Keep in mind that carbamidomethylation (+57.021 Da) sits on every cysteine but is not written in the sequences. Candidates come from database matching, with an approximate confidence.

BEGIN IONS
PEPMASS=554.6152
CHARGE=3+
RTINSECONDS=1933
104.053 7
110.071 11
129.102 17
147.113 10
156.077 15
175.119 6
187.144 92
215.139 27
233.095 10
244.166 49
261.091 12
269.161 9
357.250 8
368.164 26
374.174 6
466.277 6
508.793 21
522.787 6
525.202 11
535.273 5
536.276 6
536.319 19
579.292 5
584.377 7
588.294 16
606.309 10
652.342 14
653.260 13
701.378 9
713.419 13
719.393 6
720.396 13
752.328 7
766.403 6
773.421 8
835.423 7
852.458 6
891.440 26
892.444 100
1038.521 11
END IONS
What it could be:
  MELLHN[Deamidated]ASIDAYKR 95%
Modifications: deamidation on N6 | Theoretical neutral mass: 1660.8243 Da | Explained intensity: 22% | Bond coverage: 9 of 13 | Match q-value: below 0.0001 | Neutral mass: 1660.824 Da | Residues whose order the peaks leave open: M1-E2, N6-A7, S8-I9, Y12-K13
Identified fragments: 104.053: Imm-M, 110.071: Imm-H, 175.119: y1, 233.095: a2, 261.091: b2, 269.161: y4(2+), 374.174: b3, 466.277: y3, 579.292: y10-H2O(2+), 588.294: y10(2+), 606.309: b5-H2O, 652.342: y5, 701.378: y12(2+), 835.423: y7-NH3, 852.458: y7, 1038.521: y9

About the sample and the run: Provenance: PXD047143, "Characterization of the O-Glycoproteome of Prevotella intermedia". The sample comes from Prevotella intermedia ATCC 25611 = DSM 20706. Sample details: strain: ATCC 25611. The proteins had been digested by trypsin. MS instrument: Orbitrap Fusion Lumos.